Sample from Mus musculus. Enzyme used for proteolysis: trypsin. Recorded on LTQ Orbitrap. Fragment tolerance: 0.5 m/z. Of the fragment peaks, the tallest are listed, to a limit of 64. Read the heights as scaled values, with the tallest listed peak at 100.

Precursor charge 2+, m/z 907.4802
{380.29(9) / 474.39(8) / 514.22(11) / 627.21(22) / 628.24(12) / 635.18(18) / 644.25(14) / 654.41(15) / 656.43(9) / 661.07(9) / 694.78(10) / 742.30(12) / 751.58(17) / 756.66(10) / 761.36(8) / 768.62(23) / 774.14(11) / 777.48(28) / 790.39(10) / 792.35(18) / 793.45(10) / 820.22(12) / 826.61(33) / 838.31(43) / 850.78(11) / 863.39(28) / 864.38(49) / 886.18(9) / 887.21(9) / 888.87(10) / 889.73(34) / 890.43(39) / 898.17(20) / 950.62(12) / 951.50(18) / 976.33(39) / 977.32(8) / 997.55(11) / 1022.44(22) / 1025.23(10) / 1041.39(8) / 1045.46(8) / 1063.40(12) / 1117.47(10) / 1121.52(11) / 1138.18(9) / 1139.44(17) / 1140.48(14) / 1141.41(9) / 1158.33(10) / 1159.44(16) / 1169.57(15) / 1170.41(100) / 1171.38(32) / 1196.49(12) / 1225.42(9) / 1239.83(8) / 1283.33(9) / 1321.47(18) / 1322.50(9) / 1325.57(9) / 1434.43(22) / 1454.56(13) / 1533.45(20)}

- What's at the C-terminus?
  That is lysine (K).

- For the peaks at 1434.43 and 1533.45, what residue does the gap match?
  The spacing of 99.02 matches valine (V), whose residue mass is 99.07.

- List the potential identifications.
  AYLESEVAISEELVQK(+6) (prob. 99%)

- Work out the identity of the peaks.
  y7+ at 838.31, b9+ at 976.33, b8+ at 863.39, b13+ at 1434.43, y9+ at 1022.44, parent-H2O++ at 898.17, b14+ at 1533.45, b7+ at 792.35, y8+ at 951.50, b12+ at 1321.47, y7-H2O+ at 820.22, b10+ at 1063.40, b7-H2O+ at 774.14, y10+ at 1121.52, b7+ M+1 at 793.45, y14++ at 790.39, y3+ at 380.29, b12+ M+1 at 1322.50, b9+ M+1 at 977.32, b10-H2O+ at 1045.46

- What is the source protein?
  Reticulon-4 (Rtn4, Q99P72), residues 1045 to 1060.